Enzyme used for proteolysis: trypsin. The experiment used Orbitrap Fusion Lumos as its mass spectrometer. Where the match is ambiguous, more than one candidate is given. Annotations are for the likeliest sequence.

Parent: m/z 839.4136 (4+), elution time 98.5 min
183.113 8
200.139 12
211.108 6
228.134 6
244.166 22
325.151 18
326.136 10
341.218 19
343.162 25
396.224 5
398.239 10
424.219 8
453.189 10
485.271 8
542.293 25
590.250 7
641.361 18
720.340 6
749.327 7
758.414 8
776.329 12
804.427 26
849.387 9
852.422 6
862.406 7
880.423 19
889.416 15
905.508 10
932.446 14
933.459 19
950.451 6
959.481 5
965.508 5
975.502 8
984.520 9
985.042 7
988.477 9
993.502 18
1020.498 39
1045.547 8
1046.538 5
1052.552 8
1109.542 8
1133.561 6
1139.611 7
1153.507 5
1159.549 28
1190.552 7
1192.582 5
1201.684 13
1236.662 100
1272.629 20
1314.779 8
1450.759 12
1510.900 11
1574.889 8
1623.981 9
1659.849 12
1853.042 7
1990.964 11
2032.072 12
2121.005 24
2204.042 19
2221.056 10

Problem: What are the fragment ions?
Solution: 1020.498 [y10], 1159.549 [b9], 804.427 [y8], 542.293 [y6], 2121.005 [b19], 244.166 [y2], 1272.629 [b10], 933.459 [y9], 341.218 [y3], 880.423 [b15-NH3(2+)], 2204.042 [b20-H2O], 641.361 [y7], 889.416 [b6], 932.446 [b16(2+)], 776.329 [b5], 453.189 [b3], 398.239 [y4], 988.477 [b7], 485.271 [y5], 590.250 [b4]

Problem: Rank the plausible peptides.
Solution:
1) EWHHWLVGNIPGHNVSAGETLSEYVGSGPPK (prob. 99%)
Likely co-fragmented peptide: QVDVPSFSGSFGILPK, 2+, precursor 839.45. Ions: 228.134 [b2], 343.162 [b3], 905.508 [y9], 1139.611 [y11], 1236.662 [y12], 1450.759 [y14]